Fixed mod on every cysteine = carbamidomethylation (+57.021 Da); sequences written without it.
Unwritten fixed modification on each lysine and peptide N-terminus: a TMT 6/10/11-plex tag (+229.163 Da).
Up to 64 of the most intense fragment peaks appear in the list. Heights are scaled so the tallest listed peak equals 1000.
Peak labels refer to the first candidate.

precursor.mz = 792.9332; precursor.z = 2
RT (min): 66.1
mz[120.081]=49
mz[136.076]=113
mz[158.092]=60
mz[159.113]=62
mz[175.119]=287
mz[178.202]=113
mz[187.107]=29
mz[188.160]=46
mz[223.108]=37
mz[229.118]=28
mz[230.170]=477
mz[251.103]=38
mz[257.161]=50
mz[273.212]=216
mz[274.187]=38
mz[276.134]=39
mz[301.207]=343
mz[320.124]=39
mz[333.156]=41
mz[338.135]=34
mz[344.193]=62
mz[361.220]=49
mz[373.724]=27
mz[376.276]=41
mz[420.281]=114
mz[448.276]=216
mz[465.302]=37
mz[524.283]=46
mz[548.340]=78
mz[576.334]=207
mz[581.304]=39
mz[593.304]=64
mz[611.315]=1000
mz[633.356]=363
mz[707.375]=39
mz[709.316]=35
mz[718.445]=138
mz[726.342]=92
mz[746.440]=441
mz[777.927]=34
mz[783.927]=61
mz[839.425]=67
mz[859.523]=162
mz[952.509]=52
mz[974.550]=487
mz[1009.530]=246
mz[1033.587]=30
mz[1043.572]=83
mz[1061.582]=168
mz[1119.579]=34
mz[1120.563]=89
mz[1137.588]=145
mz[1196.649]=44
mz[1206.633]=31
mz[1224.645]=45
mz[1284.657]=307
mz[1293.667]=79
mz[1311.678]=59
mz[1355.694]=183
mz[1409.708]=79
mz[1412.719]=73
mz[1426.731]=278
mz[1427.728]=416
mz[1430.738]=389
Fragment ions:
ion	m/z
y1 +R	175.119
y2 +V	274.187
y3 +S	361.220
y4 +Y	524.283
y5 +S	611.315
y6 +D	726.342
y7 +L	839.425
y8 +L	952.509
y9 +G	1009.530
y10 +Q	1137.588
y11 +F	1284.657
b1 +A	301.207
b2 +F	448.276
b3 +Q	576.334
b4 +G	633.356
b5 +L	746.440
b6 +L	859.523
b7 +D	974.550
b8 +S	1061.582
b9 +Y	1224.645
b10 +S	1311.678
y1-NH3	158.092
y2-NH3	257.161
y3-NH3	344.193
y5-H2O	593.304
y6-NH3	709.316
y10-H2O	1119.579
y10-NH3	1120.563
b8-H2O	1043.572
b9-H2O	1206.633
b10-H2O	1293.667
a1	273.212
a2	420.281
a3	548.340
a5	718.445
a8	1033.587
a9	1196.649
parent-H2O 2+	783.927
SV-CO internal	159.113
SV internal	187.107
SY-CO internal	223.108
LD internal	229.118
SY internal	251.103
FQ internal	276.134
SYS-H2O internal	320.124
FQG internal	333.156
SYS internal	338.135
Imm-F	120.081
Imm-Y	136.076
intact tag	230.170
Hits:
#1 AFQGLLDSYSVR (prob. 99%)
Modified residues: only the fixed ones
Formula: C69[13C]4H114N17[15N]O21
Calculated monoisotopic mass: 1583.8510 Da
Precursor mass error: +0.5 ppm
Matched intensity: 80%
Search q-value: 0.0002
Source protein: Nicotinate phosphoribosyltransferase (Naprt, Q8CC86)
Protein's organism: Mus musculus
Neutral mass: 1583.852 Da

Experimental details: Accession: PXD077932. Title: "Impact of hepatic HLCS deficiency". The sample originates from Mus musculus. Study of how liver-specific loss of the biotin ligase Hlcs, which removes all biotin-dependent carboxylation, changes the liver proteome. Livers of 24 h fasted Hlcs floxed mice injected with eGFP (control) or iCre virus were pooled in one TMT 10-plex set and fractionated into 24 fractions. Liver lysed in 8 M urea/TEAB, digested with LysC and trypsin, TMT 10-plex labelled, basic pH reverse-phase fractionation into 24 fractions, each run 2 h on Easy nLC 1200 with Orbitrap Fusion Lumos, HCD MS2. Conditions of this sample: run type: fraction series; material: liver; genotype: Hlcs floxed; time: 24 h fasted; tmt mix: eGFP-injected control and iCre-injected Hlcs liver knockout; fraction: 10. enzyme=trypsin. Fragmentation by HCD; spectra measured on Orbitrap Fusion Lumos.